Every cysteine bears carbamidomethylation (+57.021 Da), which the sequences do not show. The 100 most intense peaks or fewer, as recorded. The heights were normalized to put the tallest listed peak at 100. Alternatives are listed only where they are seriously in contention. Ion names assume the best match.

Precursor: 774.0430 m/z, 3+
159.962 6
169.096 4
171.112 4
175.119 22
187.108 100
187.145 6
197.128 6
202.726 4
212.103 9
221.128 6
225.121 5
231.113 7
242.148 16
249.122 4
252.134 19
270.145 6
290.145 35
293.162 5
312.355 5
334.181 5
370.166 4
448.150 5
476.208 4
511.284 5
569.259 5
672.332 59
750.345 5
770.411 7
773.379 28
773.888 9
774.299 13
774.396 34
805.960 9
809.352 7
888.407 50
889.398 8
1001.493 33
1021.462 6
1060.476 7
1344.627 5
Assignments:
169.096	int(PA)
171.112	int(VA)
175.119	y1
197.128	int(PV)
221.128	a2
231.113	b2-H2O
242.148	int(LQ)
249.122	b2
252.134	int(PAT-H2O)
270.145	int(PAT)
290.145	y2
448.150	int(SCAE)
476.208	y4
511.284	int(PATLQ)
672.332	y6
809.352	b7
888.407	y8
1001.493	y9
1060.476	b10-H2O
Best match: FTLSCAEPATLQLDTPVADDR (strong, 90%)
Theoretical neutral mass: 2319.1053 Da
Error: +0.8 ppm
Cleavages seen: 8 of 20
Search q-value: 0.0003
Source protein: Neurexin-2 (NRXN2, Q9P2S2)
Residues: 91-111
Protein's organism: Homo sapiens
Stretches of unproven order: F1-T2, L3-E7, P8-Q12, D14-T15, P16-V17, A18-D19

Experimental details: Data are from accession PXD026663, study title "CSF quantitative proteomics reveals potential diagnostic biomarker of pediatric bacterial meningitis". The sample under study is from Homo sapiens. Experimental condition: material: cerebrospinal fluid. The peptides result from digestion with trypsin. Spectrometer: Q Exactive. Processing: isotope clusters collapsed and converted to charge 1; other peaks left as measured.